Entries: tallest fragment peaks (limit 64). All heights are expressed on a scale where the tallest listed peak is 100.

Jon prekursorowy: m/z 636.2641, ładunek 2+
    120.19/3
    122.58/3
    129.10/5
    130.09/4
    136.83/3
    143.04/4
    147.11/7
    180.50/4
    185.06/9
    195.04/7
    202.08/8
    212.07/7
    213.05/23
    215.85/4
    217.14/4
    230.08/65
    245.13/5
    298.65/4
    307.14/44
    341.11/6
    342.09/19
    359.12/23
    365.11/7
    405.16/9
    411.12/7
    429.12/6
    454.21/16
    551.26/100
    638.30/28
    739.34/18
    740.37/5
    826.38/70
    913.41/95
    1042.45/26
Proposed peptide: DNESSTSPFC[Carbamidomethyl]K [0.99]
Modifications: carbamidomethylation on C10
Precursor mass error: +0.1 ppm
Matched intensity: 90%
From protein: Isoleucine--tRNA ligase, cytoplasmic (LOC113503469, A0A7E5WKN8)
Location: 1152-1162
Taxon: Trichoplusia ni
Neutral mass: 1270.514 Da
Matched peaks: y(4) (551.26), y(8) (913.41), y(7) (826.38), b(2) (230.08), y(2) (307.14), y(5) (638.30), y(9) (1042.45), b(3) (359.12), b(2)-NH3 (213.05), b(3)-NH3 (342.09), y(6) (739.34), y(3) (454.21), internal-PFC[Carbamidomethyl] (405.16), a(2) (202.08), y(1) (147.11), b(2)-H2O (212.07), b(4)-NH3 (429.12), y(1)-H2O (129.10), internal-PF (245.13), internal-PF-CO (217.14), y(1)-NH3 (130.09)

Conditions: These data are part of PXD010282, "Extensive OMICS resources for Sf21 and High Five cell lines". The study covers Spodoptera frugiperda and Trichoplusia ni. Conditions of this sample: strain: High Five; material: cells; extract: tryptic peptides, high pH reversed-phase prefractionated; method: MaxQuant Andromeda peak list, HCD FTMS. The proteins had been digested by trypsin. Where isotope peaks gave a fragment's charge, it was converted to its singly charged m/z.